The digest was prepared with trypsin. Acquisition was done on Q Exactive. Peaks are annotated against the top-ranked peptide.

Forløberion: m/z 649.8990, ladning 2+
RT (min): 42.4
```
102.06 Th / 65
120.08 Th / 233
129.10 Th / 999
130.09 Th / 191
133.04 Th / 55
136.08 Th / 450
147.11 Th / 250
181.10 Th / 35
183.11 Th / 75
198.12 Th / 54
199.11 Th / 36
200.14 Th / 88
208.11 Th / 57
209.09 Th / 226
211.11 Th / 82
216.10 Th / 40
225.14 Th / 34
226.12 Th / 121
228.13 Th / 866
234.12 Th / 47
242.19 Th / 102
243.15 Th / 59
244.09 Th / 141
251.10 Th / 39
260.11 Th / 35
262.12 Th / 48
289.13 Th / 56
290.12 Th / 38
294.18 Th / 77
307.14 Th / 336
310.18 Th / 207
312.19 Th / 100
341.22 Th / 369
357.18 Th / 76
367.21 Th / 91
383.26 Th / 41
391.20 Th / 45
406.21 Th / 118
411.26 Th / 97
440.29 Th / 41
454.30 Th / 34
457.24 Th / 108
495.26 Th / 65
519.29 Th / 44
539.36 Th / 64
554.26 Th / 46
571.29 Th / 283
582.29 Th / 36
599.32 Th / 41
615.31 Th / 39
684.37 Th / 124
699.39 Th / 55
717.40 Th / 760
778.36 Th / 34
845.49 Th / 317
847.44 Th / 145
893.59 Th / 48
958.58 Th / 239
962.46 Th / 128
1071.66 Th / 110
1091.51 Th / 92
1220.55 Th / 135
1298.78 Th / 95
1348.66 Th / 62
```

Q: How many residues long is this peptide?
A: A total of 11 residues.

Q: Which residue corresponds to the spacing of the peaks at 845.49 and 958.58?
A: The gap equals 113.09 and corresponds to leucine or isoleucine (L/I), which has a residue mass of 113.08.

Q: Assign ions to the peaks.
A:
y1-H2O 129.10
y1-NH3 130.09
C(cam) immonium 133.04
y1 147.11
internal PT-H2O 181.10
internal PT 199.11
a2 200.14
b2-NH3 211.11
b2 228.13
internal LK 242.19
internal VC[Carbamidomethyl] 260.11
y2-H2O 289.13
y2-NH3 290.12
internal PTI-H2O 294.18
y2 307.14
internal PTI 312.19
b3 341.22
y3 406.21
internal PTIV 411.26
internal LKPT 440.29
b4 454.30
y4 519.29
internal PTIVC[Carbamidomethyl] 571.29
y6-H2O 699.39
y6 717.40
y7 845.49
b8 893.59
y8 958.58
y9 1071.66
prec 1298.78

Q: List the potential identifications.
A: LNILKPTIVC[Carbamidomethyl]K
Posterior probability: 0.99

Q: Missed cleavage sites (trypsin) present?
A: It has none.

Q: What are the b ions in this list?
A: b2, b3, b4 and b8.

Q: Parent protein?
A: Cysteine--tRNA ligase (cysS, A0A0B7GS82, Treponema phagedenis), residues 114 to 124.